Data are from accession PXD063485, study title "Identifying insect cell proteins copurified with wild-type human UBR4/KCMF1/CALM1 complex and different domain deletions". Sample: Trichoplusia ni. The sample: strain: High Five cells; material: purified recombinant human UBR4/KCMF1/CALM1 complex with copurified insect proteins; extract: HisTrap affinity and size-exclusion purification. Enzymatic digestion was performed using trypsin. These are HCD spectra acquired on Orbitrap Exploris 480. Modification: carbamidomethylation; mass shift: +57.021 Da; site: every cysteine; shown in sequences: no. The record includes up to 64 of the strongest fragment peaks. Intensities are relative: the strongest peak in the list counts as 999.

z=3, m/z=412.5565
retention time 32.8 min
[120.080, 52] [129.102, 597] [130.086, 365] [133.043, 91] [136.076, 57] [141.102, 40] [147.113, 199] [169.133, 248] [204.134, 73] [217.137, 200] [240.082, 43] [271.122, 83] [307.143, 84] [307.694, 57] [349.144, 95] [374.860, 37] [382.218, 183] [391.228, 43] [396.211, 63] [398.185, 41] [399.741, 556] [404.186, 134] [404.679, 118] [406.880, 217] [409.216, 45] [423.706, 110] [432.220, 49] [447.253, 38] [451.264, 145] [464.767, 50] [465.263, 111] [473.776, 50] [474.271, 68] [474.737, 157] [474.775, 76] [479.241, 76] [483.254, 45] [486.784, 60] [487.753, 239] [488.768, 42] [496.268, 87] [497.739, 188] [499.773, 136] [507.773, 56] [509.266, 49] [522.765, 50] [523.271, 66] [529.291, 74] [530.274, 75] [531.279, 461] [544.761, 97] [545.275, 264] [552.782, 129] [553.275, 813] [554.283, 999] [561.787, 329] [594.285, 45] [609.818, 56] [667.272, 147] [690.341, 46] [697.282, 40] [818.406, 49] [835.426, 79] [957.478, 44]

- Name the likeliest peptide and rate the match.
  LMRQIRMCK [99%]

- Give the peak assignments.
  129.10 is y1-H2O | 130.09 is y1-NH3 | 133.04 is imm(C(cam)) | 147.11 is y1 | 217.14 is a2 | 307.14 is y2 | 374.86 is y8³⁺ | 391.23 is b6-NH3²⁺ | 399.74 is b6²⁺ | 406.88 is precursor-NH3³⁺ | 465.26 is b7²⁺ | 487.75 is y7-NH3²⁺ | 496.27 is y7²⁺ | 529.29 is b4 | 545.28 is b8²⁺ | 553.28 is y8-NH3²⁺ | 561.79 is y8²⁺ | 594.29 is y4 | 690.34 is y5-NH3 | 818.41 is y6-NH3 | 835.43 is y6